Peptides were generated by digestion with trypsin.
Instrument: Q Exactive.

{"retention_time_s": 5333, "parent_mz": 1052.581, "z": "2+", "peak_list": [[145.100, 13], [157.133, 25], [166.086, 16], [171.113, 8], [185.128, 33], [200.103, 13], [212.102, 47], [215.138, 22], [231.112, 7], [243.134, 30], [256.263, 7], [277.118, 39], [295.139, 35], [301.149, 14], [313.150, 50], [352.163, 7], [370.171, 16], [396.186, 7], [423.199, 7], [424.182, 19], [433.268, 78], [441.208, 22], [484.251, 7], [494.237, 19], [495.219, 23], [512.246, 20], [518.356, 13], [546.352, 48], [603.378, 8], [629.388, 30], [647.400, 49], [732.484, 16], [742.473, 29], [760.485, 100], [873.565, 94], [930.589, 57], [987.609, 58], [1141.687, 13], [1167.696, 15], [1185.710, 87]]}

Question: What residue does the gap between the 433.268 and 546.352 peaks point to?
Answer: It works out to 113.084, which fits leucine or isoleucine (L/I) (residue mass 113.084).

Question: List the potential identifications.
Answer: (itraq8)-QLTLLGGPTPNTGAALEF (prob. 99%)

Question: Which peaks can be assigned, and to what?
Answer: 760.485 (b4), 873.565 (b5), 1185.710 (b9), 433.268 (b1), 987.609 (b7), 930.589 (b6), 313.150 (int. TPN), 647.400 (b3), 546.352 (b2), 212.102 (int. PN), 277.118 (y2-H2O), 295.139 (int. TPN-H2O), 185.128 (int. AL), 243.134 (int. LE), 629.388 (b3-H2O), 742.473 (b4-H2O), 157.133 (int. AL-CO), 441.208 (int. PNTGA), 215.138 (int. LT), 512.246 (int. PNTGAA), 732.484 (a4), 370.171 (int. PNTG), 166.086 (y1), 1167.696 (b9-H2O), 301.149 (int. TGAA), 200.103 (int. GAA), 518.356 (a2), 171.113 (int. LG)

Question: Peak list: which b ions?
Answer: b1, b2, b3, b4, b5, b6, b7 and b9.

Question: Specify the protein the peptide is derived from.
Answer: Collagen alpha-3(VI) chain (COL6A3, P12111), residues 1097 to 1114.

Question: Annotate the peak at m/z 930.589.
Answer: At m/z 930.589 the ion is b6, which denotes the first 6 residues (QLTLLG), charge 1+.